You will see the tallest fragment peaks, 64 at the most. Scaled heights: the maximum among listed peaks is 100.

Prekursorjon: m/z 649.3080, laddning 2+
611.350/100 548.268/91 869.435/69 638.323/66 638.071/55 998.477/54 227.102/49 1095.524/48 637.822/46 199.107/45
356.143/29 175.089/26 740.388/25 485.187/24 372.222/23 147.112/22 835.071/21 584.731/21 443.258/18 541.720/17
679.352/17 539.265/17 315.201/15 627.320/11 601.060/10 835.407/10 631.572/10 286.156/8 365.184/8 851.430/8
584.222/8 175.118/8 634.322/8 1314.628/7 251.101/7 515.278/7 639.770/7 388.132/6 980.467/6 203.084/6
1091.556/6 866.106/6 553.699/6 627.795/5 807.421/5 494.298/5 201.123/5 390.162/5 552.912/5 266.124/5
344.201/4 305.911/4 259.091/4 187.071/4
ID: AMPEEEPAAGPAK (confident)
Modified residues: none
Formula: C55H88N14O20S
Monoisotopic mass: 1296.6020 Da
Share of listed intensity explained: 63%
Source protein: Probable ATP-dependent RNA helicase DDX27 (Ddx27, B1H269)
Location: 692-704
Organism: Rattus norvegicus
Stretches of unproven order: A1-M2, P7-A8, P11-A12
Fragment ions:
611.350/100 [y7] 548.268/91 [y11++] 869.435/69 [y9] 638.323/66 [unknown] 638.071/55 [unknown] 998.477/54 [y10] 227.102/49 [int. PE] 1095.524/48 [y11] 637.822/46 [unknown] 199.107/45 [int. PE-CO]
356.143/29 [int. PEE] 175.089/26 [a2] 740.388/25 [y8] 485.187/24 [int. PEEE] 372.222/23 [y4] 147.112/22 [y1] 835.071/21 [unknown] 584.731/21 [unknown] 443.258/18 [y5] 541.720/17 [unknown]
679.352/17 [unknown] 539.265/17 [y11-H2O++] 315.201/15 [y3] 627.320/11 [unknown] 601.060/10 [unknown] 835.407/10 [unknown] 631.572/10 [unknown] 286.156/8 [unknown] 365.184/8 [unknown] 851.430/8 [y9-H2O]
584.222/8 [unknown] 175.118/8 [unknown] 634.322/8 [unknown] 1314.628/7 [unknown] 251.101/7 [unknown] 515.278/7 [unknown] 639.770/7 [unknown] 388.132/6 [int. EEE] 980.467/6 [y10-H2O] 203.084/6 [b2]
1091.556/6 [unknown] 866.106/6 [unknown] 553.699/6 [unknown] 627.795/5 [unknown] 807.421/5 [unknown] 494.298/5 [unknown] 201.123/5 [y2-NH3] 390.162/5 [unknown] 552.912/5 [unknown] 266.124/5 [unknown]
344.201/4 [unknown] 305.911/4 [unknown] 259.091/4 [int. EE] 187.071/4 [unknown]

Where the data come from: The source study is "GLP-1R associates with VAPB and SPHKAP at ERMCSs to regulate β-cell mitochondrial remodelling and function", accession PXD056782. Species sampled: Rattus norvegicus. The proteins had been digested by trypsin. Peptides were fragmented with HCD and the spectra were recorded on Q Exactive.